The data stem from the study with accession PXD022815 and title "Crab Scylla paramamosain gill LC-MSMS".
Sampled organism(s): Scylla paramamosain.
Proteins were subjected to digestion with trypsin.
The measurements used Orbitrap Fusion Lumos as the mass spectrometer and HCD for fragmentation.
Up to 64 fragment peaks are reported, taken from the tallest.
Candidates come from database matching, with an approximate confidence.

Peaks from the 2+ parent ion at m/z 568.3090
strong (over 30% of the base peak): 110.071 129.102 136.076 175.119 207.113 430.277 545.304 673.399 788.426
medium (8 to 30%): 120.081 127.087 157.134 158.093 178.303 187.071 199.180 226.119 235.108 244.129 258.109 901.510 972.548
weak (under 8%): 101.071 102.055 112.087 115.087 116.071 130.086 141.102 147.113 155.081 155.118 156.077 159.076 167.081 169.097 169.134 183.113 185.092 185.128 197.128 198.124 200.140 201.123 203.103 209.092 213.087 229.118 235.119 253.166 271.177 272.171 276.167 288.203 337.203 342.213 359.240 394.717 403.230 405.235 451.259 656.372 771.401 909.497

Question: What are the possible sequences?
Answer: YALDKDAALR
Posterior probability: 0.99

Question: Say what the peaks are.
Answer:
136.08: imm Y
175.12: y1
430.28: y4
207.11: a2
545.30: y5
788.43: y7
673.40: y6
235.11: b2
901.51: y8
157.13: internal-AL-CO
158.09: y1-NH3
972.55: y9
244.13: internal-DK
258.11: internal-DAA
187.07: internal-DA
112.09: imm R-NH3
201.12: internal-LD-CO
271.18: y2-NH3
771.40: y7-NH3
359.24: y3
159.08: internal-DA-CO
337.20: y6²⁺
394.72: y7²⁺
185.13: internal-AL
451.26: y8²⁺
229.12: internal-LD
288.20: y2
342.21: y3-NH3
656.37: y6-NH3